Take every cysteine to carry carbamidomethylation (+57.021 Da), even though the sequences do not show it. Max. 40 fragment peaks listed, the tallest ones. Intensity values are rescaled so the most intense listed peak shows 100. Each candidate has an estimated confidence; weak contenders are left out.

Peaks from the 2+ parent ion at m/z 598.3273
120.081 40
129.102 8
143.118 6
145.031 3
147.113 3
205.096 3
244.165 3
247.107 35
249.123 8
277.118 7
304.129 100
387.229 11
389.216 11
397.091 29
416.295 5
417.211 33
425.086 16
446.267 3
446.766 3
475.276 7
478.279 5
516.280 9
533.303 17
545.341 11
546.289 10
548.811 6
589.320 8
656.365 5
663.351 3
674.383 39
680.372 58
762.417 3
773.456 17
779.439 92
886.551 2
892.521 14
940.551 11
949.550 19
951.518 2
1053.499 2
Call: [+42.0106]-GFGIVFSNGKK
Confidence: 0.99
PTMs: acetylation on the N-terminus
Formula: C56H86N14O15
Theoretical neutral mass: 1194.6397 Da
Bonds covered: 8 of 10
Protein: Cytochrome P450 2C9 (CYP2C9, P11712)
Location: 109-119
Species: Homo sapiens
Residues whose order the peaks leave open: N8-K10
Explained peaks:
120.081  imm F
129.102  y_1-H2O
147.113  y_1
205.096  int FG
247.107  b_2
304.129  b_3
389.216  a_4
417.211  b_4
446.267  y_4
446.766  y_8 2+
475.276  y_9 2+
516.280  b_5
533.303  y_5
548.811  y_10 2+
589.320  prec-H2O 2+
663.351  b_6
680.372  y_6
762.417  y_7-NH3
779.439  y_7
892.521  y_8
949.550  y_9

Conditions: Organism: Homo sapiens. Digestion: trypsin. Precursors were fragmented using HCD.